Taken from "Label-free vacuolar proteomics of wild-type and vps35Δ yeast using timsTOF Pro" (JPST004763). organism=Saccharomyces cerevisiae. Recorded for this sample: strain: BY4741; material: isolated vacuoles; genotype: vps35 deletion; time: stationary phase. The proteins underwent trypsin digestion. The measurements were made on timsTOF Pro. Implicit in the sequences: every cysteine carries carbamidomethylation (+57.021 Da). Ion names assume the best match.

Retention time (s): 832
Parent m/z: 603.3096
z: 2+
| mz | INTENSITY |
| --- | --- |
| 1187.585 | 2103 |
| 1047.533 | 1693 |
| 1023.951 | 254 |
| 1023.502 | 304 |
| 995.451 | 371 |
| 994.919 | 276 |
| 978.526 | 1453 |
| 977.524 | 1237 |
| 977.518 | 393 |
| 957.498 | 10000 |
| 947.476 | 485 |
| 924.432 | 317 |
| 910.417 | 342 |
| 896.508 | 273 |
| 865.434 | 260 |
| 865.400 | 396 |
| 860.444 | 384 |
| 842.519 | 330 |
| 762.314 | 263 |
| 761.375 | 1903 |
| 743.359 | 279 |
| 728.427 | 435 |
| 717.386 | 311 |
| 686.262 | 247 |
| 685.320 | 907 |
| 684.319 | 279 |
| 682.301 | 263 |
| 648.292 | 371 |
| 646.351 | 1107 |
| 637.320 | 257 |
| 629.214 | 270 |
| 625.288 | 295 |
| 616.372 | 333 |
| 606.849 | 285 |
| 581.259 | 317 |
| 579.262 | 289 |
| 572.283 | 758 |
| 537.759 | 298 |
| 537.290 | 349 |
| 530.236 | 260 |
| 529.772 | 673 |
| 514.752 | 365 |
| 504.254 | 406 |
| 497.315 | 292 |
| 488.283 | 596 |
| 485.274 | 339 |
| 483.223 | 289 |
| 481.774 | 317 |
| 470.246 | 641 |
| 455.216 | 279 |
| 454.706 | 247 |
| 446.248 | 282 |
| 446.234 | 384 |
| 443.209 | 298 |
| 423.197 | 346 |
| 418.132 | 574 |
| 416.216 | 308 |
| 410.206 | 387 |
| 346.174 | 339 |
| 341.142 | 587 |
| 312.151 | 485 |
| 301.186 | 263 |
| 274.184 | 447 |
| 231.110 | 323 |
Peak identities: y_2 +VR at 274.184, y_4 +VD at 488.283, y_6 +GT at 646.351, y_7 +D at 761.375, y_8 +V at 860.444, y_9 +P at 957.498, y_10²⁺ +T at 529.772, b_3 +FTP at 346.174, y_7-H2O at 743.359, y_9-H2O²⁺ at 470.246, b_2-H2O at 231.110, int. PVD at 312.151
Ranked matches:
  FTPVDGTVDVR	99%
Formula: C53H84N14O18 | Monoisotopic mass: 1204.6088 Da | Bond coverage: 7 of 10 | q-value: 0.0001 | Protein: Osmosensing histidine protein kinase SLN1 (SLN1, P39928) | Residues: 699-709 | Species: Saccharomyces cerevisiae | Order not fixed by the main ion series: G6-T7, V8-D9, V10-R11